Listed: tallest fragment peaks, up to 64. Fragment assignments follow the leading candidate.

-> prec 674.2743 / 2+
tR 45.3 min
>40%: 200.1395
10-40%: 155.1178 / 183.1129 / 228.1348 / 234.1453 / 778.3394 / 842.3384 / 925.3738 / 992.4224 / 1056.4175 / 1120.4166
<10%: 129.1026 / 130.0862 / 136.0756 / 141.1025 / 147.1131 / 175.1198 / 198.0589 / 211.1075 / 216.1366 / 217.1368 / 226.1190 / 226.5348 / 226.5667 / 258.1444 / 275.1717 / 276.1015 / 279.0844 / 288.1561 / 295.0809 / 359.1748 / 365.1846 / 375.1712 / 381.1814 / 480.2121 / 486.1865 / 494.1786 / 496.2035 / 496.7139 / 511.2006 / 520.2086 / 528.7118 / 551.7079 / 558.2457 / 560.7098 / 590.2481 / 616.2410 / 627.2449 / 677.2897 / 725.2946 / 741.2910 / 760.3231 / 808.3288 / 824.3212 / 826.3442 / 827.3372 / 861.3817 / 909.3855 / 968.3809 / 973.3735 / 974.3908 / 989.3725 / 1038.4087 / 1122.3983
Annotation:
200.14	a2
1056.42	y9-CH4SO
228.13	b2
842.34	y7
925.37	y8-CH4SO
1120.42	y9
234.15	y2
778.34	y7-CH4SO
989.37	y8
129.10	y1-H2O
147.11	y1
365.18	y3
741.29	y6
480.21	y4
359.17	b3
279.08	int(MM(ox))
560.71	y9(2+)
677.29	y6-CH4SO
130.09	y1-NH3
627.24	y5
486.19	y8-H2O(2+)
216.14	y2-H2O
528.71	y9-CH4SO(2+)
211.11	b2-NH3
824.32	y7-H2O
551.71	y9-H2O(2+)
Candidate: NIMM(ox)TNM(ox)DMSK
Confidence in the match: 75%
Alternatives: NIMM(ox)TNMDM(ox)SK (10%); NIM(ox)MTNM(ox)DMSK (5%)
Protein: Flagellin (Ferpe_1849, H9UEF6); Location: 15-25; Organism: Fervidobacterium pennivorans; Precursor neutral mass: 1346.534 Da

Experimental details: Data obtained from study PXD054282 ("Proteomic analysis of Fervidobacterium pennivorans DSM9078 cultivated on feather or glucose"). The material is from Fervidobacterium pennivorans DSM 9078. The sample: strain: DSM 9078; genome: CP003260. Protease for the digest: trypsin. Recorded on Orbitrap Exploris 480.